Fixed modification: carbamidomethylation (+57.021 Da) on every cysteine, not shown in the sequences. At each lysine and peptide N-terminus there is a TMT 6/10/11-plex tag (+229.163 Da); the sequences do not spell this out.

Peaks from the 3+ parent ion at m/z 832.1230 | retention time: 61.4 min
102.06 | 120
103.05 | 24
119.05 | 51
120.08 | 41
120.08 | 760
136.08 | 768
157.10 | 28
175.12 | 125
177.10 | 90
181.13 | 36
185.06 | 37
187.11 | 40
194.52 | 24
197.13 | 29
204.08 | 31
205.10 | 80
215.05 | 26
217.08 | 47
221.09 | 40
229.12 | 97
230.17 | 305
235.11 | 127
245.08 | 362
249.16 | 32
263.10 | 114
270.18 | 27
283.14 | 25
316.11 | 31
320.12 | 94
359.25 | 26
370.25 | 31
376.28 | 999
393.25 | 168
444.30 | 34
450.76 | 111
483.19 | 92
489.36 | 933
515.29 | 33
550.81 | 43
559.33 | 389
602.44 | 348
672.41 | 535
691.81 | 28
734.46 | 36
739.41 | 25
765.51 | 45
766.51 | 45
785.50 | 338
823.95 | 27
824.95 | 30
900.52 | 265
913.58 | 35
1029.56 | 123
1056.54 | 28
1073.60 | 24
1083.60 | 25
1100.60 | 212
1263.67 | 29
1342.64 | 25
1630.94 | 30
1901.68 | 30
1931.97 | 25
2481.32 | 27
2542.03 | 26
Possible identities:
- TLDLIDEAYGFDFYILK (confidence 99%)
PTMs: only the fixed ones; Formula: C114[13C]8H182N20[15N]2O33; Calculated monoisotopic mass: 2493.3449 Da; Error: +0.9 ppm; Share of listed intensity explained: 84%; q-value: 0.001; Source protein: Large ribosomal subunit protein bL28m (Mrpl28, Q9D1B9)
Matched peaks: y1 at 376.28, y2 at 489.36, imm(Y) at 136.08, imm(F) at 120.08, b4 at 672.41, b3 at 559.33, int. DE at 245.08, y3 at 602.44, b5 at 785.50, intact tag at 230.17, b6 at 900.52, b8 at 1100.60, int. AY at 235.11, b7 at 1029.56, imm(E) at 102.06, int. FD at 263.10, int. LD at 229.12, int. GFD at 320.12, int. YGFD at 483.19, int. GF-CO at 177.10, int. GF at 205.10, int. DE-CO at 217.08, y4 isotope at 766.51, y4 at 765.51, int. YG at 221.09, b2 at 444.30, int. DEA at 316.11, b9 at 1263.67, y1-NH3 at 359.25

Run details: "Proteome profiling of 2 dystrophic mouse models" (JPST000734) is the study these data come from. The origin of the sample is Mus musculus. Sample details: strain: C57BL/6 background; material: tibialis anterior muscle; health: mixed: healthy and Duchenne muscular dystrophy models; multiplexed genotypes: wild type, mdx, mdx52 (3 mice each); fraction: IEF fraction 09. Enzymatic digestion was performed using trypsin. Precursors were fragmented using HCD; instrument: Q Exactive.